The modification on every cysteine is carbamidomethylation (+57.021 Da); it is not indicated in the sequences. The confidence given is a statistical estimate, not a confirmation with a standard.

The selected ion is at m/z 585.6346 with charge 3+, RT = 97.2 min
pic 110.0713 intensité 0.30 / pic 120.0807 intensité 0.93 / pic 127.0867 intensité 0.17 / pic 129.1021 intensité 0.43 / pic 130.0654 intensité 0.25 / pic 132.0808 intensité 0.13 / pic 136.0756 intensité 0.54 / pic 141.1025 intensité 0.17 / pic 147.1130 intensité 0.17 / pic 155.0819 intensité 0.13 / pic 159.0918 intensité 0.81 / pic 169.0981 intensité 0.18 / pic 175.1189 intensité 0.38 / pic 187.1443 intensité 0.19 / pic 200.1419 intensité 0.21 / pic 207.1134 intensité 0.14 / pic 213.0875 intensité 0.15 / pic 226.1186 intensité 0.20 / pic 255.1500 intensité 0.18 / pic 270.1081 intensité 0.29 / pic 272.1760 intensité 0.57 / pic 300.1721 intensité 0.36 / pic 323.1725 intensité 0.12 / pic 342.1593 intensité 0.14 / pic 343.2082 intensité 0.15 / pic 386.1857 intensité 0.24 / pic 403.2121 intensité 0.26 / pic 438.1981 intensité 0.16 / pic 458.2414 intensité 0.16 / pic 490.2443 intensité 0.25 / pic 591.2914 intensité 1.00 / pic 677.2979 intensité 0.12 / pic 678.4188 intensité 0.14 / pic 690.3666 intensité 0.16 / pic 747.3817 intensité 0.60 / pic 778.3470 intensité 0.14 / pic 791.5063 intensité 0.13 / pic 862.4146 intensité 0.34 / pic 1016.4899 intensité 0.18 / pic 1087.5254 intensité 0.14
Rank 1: WLISAPAGPDGVTSPMR, 99%
PTMs: none
Molecular formula: C78H123N21O23S
Bonds covered: 10 of 16
From protein: FRAS1-related extracellular matrix protein 2 (FREM2, Q5SZK8)
Location: 2435-2451
Taxon: Homo sapiens
Assignments: [(127.0867, "int GP-CO"), (141.1025, "int AP-CO"), (155.0819, "int GP"), (159.0918, "immonium W"), (169.0981, "int AP"), (175.1189, "y1"), (213.0875, "int PD"), (226.1186, "int PAG"), (270.1081, "int GPD"), (272.1760, "a2"), (300.1721, "b2"), (323.1725, "int PAGP"), (386.1857, "y3-NH3"), (403.2121, "y3"), (438.1981, "int PAGPD"), (490.2443, "y4"), (591.2914, "y5"), (690.3666, "y6"), (747.3817, "y7"), (862.4146, "y8"), (1016.4899, "y10"), (1087.5254, "y11")]

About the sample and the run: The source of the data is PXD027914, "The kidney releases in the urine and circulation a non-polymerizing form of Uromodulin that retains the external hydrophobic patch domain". The specimen is from Homo sapiens. Conditions of this sample: material: urine; method: Orbitrap Exploris 480, FAIMS 3 compensation voltages, 180 min gradient. Proteins were subjected to digestion with trypsin. Precursors were fragmented using HCD.